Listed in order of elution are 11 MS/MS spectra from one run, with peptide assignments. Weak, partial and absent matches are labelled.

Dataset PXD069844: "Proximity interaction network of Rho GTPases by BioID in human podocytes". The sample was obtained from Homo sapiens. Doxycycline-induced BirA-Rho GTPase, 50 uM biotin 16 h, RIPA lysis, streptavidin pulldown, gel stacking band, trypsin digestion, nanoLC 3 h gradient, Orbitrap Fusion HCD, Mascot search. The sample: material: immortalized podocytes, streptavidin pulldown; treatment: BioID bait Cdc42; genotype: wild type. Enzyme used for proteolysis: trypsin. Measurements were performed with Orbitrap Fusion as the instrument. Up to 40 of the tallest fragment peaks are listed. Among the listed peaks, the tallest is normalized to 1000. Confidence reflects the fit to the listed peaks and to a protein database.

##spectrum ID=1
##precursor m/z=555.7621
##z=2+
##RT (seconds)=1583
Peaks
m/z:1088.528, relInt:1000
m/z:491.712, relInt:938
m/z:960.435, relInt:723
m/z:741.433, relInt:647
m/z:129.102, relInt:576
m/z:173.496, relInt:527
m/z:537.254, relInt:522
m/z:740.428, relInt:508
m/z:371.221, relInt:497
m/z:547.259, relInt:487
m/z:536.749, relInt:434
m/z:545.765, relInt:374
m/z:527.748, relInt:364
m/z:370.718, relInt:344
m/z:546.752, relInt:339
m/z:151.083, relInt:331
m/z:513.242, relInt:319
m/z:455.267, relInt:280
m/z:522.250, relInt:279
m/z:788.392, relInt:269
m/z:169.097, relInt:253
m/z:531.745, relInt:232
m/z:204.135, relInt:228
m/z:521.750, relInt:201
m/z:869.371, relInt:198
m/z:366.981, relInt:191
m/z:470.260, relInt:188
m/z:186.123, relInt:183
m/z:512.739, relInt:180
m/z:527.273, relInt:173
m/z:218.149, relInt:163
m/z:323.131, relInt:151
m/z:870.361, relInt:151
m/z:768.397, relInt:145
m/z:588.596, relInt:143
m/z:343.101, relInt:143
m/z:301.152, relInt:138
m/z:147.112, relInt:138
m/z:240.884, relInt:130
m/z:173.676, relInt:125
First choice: none found

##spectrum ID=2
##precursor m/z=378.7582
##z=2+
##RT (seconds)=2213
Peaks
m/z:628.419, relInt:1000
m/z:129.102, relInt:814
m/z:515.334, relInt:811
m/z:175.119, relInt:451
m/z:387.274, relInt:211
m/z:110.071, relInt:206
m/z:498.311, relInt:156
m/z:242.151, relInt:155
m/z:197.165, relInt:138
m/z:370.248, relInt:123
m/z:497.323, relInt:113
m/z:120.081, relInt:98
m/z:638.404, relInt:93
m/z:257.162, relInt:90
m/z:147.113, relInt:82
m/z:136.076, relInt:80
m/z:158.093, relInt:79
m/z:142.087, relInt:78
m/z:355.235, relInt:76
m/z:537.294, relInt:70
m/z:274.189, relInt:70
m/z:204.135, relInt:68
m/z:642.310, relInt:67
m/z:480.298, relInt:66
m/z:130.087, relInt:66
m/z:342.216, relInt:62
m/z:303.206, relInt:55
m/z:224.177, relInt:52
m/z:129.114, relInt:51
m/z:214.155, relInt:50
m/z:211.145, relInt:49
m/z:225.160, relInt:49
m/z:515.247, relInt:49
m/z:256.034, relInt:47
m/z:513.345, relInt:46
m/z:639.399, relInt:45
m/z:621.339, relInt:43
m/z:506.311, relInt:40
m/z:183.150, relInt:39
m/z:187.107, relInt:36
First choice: KILGAVR
Reliability: likely
Peak assignments: imm(R) 129.11 | y1-NH3 158.09 | y1 175.12 | b2-H2O 224.18 | b2-NH3 225.16 | int(LGA) 242.15 | y2-NH3 257.16 | y2 274.19 | int(ILGA) 355.24 | precursor-NH3++ 370.25 | y5-NH3 498.31 | y5 515.33 | y6 628.42

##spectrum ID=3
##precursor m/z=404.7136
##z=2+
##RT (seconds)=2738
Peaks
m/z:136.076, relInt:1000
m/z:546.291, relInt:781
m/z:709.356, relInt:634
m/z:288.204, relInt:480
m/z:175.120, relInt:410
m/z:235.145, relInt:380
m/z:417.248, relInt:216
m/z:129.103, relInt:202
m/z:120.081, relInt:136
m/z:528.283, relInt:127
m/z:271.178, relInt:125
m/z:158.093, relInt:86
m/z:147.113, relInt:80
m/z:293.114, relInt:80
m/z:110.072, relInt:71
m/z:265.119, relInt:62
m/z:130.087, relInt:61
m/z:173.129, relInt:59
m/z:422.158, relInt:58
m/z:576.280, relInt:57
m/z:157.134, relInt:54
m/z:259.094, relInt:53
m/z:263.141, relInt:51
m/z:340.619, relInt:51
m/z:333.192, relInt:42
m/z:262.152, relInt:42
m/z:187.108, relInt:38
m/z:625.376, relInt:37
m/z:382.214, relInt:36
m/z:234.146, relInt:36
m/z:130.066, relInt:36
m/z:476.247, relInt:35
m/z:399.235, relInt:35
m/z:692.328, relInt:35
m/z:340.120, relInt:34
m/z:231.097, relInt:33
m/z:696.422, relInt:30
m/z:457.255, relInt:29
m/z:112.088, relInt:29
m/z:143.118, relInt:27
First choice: unidentified

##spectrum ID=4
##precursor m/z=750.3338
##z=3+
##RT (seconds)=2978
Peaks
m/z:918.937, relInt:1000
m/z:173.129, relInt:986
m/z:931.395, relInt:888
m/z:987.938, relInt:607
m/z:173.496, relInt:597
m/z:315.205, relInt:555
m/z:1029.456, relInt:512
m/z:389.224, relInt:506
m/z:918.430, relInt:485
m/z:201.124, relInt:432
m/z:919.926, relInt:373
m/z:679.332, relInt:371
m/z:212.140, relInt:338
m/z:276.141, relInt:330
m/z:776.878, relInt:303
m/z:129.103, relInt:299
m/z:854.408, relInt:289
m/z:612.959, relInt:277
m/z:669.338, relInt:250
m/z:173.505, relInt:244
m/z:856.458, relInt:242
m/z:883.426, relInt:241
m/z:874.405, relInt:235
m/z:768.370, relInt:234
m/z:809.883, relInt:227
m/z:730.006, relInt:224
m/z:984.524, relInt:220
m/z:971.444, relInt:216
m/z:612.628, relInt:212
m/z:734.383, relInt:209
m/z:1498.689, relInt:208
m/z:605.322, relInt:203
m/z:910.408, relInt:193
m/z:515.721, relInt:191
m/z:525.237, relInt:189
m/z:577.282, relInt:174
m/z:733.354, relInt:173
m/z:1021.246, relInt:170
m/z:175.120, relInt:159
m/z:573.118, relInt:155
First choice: unknown

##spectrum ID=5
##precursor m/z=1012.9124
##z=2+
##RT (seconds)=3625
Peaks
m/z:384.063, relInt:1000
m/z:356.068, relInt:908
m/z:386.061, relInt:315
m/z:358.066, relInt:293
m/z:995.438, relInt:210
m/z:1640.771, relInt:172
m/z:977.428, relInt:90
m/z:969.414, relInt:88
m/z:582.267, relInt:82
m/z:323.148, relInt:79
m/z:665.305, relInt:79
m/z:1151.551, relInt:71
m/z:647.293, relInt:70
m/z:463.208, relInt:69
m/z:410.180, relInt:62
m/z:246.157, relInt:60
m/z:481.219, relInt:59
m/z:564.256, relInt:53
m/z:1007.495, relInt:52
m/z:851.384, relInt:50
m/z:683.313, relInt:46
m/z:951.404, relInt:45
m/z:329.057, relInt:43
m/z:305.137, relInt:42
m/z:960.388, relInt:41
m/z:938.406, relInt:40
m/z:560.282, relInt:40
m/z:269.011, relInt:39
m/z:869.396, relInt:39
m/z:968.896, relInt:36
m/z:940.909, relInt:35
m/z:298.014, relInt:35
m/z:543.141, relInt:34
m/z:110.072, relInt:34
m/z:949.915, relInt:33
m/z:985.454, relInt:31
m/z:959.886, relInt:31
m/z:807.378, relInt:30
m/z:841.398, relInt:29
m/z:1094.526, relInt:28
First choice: unknown

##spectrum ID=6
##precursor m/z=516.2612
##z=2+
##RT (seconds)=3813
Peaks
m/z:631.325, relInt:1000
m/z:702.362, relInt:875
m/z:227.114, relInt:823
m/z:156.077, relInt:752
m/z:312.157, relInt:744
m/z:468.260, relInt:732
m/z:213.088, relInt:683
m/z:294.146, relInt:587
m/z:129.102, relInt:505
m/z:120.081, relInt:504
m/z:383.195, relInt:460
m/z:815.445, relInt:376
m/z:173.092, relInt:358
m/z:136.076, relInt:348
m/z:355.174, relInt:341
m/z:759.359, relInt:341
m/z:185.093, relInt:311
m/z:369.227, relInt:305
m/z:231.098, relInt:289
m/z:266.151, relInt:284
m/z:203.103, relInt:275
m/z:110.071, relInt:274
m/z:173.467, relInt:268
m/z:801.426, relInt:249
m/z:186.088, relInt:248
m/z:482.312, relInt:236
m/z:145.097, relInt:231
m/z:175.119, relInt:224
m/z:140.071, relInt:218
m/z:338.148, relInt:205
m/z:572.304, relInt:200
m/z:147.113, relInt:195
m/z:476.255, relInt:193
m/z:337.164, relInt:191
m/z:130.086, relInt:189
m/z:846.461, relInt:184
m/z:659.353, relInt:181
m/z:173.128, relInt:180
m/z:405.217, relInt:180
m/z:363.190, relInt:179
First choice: no reliable match

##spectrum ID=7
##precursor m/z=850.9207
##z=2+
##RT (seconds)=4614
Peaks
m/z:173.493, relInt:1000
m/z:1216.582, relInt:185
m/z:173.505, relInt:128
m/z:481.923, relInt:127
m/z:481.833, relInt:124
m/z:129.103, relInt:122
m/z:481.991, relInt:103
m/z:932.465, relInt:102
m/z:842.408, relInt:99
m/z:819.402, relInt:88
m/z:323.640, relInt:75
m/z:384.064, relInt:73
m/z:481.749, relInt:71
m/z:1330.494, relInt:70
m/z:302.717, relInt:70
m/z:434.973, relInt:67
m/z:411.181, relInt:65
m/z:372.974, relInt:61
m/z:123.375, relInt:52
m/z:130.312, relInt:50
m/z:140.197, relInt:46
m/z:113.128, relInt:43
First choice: (pyro)-QIADETKLNTVDDQK
Reliability: toss-up
Peak assignments: y1-H2O 129.10 | b4 411.18 | precursor-NH3++ 842.41 | y8 932.47

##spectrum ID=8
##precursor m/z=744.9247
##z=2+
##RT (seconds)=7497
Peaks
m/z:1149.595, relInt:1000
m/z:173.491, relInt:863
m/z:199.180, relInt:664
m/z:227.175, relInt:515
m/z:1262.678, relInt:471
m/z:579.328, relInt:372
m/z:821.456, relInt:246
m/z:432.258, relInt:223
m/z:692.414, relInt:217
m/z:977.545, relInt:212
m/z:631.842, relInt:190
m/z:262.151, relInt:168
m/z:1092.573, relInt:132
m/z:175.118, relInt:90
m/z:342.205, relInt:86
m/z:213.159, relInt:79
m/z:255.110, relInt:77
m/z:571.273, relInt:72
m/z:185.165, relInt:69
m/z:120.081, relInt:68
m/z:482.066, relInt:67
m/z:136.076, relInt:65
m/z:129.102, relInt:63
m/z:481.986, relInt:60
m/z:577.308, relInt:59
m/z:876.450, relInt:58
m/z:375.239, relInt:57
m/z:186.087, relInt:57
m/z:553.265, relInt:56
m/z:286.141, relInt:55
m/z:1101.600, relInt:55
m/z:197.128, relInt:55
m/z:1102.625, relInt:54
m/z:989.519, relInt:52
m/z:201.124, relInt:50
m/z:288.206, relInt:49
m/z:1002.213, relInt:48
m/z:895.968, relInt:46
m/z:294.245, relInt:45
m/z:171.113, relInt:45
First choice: no reliable match

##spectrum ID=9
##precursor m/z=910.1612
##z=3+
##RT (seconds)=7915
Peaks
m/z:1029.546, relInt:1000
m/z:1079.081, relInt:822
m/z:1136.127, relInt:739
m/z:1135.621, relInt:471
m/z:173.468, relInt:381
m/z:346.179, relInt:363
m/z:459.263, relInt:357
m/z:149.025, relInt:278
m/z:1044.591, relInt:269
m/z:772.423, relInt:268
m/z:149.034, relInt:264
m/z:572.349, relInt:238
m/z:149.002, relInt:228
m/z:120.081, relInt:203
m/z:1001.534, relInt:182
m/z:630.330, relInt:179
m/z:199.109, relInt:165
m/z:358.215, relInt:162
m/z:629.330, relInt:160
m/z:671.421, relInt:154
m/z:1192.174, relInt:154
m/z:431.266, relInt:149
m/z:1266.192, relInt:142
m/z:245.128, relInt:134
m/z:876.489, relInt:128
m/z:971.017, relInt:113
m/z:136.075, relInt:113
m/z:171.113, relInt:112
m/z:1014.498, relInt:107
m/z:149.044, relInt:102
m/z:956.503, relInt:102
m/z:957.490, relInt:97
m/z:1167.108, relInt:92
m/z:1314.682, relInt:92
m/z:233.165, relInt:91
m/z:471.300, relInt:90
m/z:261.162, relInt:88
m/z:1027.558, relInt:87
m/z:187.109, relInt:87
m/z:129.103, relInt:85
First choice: no peptide assigned

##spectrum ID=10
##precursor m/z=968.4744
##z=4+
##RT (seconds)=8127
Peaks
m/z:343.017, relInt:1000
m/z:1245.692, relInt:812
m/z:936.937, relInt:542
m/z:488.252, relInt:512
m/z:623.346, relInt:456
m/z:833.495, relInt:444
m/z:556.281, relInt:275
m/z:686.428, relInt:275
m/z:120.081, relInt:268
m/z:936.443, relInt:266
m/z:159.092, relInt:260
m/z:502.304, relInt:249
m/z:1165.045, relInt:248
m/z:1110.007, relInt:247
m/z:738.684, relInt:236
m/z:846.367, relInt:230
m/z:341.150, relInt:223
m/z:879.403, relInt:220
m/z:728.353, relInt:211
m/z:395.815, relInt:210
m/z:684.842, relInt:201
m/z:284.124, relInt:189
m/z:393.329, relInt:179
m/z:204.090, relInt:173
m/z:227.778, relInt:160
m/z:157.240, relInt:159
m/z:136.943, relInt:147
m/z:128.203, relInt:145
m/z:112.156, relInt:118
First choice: not identified

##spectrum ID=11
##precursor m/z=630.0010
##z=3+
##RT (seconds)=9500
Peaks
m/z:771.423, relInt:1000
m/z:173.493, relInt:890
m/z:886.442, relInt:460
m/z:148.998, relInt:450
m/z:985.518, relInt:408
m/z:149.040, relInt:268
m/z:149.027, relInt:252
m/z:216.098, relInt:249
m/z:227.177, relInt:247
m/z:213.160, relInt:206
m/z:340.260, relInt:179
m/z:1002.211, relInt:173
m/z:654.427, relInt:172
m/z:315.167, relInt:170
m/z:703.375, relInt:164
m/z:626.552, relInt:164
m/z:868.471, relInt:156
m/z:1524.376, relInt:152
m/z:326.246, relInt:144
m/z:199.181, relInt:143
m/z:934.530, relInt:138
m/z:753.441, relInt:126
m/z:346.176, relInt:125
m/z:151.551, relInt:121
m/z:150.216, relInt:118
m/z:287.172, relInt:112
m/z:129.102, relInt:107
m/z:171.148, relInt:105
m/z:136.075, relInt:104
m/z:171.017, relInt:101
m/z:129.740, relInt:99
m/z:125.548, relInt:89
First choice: no confident match